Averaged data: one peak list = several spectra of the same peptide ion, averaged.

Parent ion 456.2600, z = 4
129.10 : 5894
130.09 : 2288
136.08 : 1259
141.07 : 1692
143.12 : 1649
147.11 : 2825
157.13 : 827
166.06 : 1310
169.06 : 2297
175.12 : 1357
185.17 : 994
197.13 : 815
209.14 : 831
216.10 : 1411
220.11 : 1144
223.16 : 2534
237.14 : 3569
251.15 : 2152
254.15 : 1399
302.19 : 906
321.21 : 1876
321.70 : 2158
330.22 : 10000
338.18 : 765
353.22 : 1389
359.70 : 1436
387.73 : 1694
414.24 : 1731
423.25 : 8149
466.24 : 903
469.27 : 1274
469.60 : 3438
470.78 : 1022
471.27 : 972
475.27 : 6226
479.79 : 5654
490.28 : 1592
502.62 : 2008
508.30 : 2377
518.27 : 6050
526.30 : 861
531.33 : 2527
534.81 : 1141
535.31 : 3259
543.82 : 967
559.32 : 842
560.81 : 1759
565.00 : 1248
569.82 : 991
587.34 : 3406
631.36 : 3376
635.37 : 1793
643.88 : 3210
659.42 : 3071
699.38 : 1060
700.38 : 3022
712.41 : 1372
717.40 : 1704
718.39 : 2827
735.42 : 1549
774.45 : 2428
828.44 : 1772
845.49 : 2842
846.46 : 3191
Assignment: EGLVHISQIADKRVEK, probability 0.99
Modifications: none
Intensity explained: 73%
Cleavages seen: 12 of 15
From protein: Polyribonucleotide nucleotidyltransferase (pnp, P05055)
Position in protein: 646-661
Fragment annotation: 147.11 y1, 531.33 y4, 659.42 y5, 330.22 y5++, 774.45 y6, 387.73 y6++, 845.49 y7, 423.25 y7++, 479.79 y8++, 543.82 y9++, 587.34 y10++, 643.88 y11++, 712.41 y12++, 475.27 y12+++, 508.30 y13+++, 565.00 y15+++, 129.10 y1-H2O, 130.09 y1-NH3, 321.21 y5-H2O++, 321.70 y5-NH3++, 414.24 y7-H2O++, 470.78 y8-H2O++, 471.27 y8-NH3++, 534.81 y9-H2O++, 535.31 y9-NH3++, 635.37 y11-NH3++, 169.06 b2-H2O, 518.27 b5-H2O, 631.36 b6-H2O, 718.39 b7-H2O, 359.70 b7-H2O++, 209.14 internal VH-CO, 216.10 internal SQ, 223.16 internal HI-CO, 237.14 internal VH, 251.15 internal HI, 338.18 internal HIS, 466.24 internal HISQ

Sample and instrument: The sample originates from Escherichia coli. Fragmentation was carried out by HCD.